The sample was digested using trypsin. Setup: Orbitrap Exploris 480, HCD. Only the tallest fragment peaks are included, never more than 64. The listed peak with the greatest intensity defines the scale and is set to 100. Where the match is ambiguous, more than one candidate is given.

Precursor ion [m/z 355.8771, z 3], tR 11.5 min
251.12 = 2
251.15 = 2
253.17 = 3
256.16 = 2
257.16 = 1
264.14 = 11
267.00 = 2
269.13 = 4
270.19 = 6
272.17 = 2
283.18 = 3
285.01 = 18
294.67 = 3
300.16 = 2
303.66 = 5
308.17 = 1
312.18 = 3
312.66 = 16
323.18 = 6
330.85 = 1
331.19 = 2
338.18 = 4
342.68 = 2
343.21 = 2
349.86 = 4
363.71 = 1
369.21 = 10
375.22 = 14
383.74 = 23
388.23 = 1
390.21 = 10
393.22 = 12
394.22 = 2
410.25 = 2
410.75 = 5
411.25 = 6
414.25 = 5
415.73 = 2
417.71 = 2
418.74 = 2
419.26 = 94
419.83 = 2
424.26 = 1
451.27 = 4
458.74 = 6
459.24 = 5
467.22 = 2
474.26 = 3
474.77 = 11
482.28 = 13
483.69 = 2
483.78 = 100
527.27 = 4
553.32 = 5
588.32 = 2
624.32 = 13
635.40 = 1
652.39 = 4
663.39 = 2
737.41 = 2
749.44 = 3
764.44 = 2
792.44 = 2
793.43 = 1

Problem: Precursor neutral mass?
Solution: Computed: 1064.609 Da. Method: (m/z − 1.00728) × 3.

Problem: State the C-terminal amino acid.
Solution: Arginine (R).

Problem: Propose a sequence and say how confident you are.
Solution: VEAPVRAPAR [0.99]

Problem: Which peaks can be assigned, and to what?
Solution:
ion	m/z
y3+	343.21
y4+	414.25
y7++	383.74
y7+++	256.16
y8++	419.26
y9++	483.78
b3+	300.16
y5-NH3+	553.32
y7-NH3+	749.44
y7-NH3++	375.22
y8-NH3++	410.75
y9-H2O++	474.77
Further peaks fit a co-eluting peptide: GATVLPHGTGR, charge 3, m/z 355.86; its peaks: y4+ 390.21, y5+ 527.27, y6+ 624.32, y7+ 737.41